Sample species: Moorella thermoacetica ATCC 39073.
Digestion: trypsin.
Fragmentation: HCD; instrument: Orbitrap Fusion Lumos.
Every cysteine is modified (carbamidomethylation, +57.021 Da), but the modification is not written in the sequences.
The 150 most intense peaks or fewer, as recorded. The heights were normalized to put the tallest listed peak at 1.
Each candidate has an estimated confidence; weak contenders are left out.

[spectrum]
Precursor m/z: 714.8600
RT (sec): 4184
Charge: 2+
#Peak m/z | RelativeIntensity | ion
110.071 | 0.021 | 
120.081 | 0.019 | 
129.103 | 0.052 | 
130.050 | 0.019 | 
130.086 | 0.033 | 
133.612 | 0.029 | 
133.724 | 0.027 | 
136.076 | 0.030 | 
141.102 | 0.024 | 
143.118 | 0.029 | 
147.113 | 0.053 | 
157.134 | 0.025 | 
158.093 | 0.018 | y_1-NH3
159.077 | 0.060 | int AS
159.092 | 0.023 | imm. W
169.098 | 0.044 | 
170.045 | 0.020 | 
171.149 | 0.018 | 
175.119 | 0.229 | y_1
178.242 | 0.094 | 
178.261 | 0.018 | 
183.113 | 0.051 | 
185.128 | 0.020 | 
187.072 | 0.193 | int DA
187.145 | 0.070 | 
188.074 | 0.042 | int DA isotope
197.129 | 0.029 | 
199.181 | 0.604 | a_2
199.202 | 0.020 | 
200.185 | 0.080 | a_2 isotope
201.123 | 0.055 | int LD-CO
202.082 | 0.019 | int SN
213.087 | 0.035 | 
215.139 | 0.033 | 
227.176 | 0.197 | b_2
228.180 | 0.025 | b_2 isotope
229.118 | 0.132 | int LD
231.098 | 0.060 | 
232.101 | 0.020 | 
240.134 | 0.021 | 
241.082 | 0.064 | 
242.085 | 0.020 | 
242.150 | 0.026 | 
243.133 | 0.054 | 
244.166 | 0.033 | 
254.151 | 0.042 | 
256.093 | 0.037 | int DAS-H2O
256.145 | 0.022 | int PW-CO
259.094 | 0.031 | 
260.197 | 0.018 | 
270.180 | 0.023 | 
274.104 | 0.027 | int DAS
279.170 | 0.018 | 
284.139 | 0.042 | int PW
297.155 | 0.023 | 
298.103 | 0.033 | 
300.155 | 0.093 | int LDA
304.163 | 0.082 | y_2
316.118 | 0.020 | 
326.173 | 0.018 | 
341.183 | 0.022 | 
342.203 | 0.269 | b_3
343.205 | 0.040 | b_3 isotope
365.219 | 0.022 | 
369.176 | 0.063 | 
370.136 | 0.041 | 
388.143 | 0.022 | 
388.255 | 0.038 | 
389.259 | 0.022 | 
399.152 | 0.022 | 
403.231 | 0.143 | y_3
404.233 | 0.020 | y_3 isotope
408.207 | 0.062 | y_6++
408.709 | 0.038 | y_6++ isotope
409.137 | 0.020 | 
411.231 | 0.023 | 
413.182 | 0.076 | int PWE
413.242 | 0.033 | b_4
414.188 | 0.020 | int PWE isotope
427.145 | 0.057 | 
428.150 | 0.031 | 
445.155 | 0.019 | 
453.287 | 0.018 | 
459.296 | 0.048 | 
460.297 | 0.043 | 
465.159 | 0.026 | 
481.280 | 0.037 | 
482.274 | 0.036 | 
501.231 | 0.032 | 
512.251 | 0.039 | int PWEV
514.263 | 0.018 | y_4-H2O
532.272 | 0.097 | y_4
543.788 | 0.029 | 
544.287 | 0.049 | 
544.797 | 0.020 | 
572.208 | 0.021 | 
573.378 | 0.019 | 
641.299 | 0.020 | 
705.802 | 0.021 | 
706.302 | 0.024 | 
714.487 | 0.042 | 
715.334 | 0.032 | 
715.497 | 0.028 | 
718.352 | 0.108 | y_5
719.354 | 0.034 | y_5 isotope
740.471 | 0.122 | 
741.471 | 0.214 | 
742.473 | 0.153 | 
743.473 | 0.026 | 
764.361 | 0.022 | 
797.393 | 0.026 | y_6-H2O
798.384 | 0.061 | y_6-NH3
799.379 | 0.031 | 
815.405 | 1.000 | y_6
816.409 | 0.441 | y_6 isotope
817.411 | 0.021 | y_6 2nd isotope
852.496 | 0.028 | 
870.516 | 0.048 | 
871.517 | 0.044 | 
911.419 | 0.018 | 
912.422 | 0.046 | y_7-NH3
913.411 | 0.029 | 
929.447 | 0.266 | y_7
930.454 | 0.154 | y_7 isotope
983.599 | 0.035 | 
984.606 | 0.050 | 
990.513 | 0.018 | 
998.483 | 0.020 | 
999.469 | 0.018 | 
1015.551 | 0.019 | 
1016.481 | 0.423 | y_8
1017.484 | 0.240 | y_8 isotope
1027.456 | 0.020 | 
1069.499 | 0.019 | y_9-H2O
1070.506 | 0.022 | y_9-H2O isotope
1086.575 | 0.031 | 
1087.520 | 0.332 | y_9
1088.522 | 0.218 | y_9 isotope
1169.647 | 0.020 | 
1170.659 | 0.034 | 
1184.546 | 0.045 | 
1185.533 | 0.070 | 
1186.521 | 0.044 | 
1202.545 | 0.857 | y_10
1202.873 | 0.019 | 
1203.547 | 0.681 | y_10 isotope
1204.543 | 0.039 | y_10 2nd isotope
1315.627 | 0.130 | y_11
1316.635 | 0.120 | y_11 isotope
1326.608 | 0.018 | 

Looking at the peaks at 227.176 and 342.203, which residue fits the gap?
The separation is 115.027, consistent with aspartate (D) at residue mass 115.027.

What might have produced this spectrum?
ILDASNPWEVER
Chance of being right: 99%
Likely interfering peptide: EEGELEPAIAGALK (2+, m/z 713.88): y_1 147.113, b_2 259.094, y_2 260.197, y_4 388.255, b_4 445.155, y_5 459.296, y_8 740.471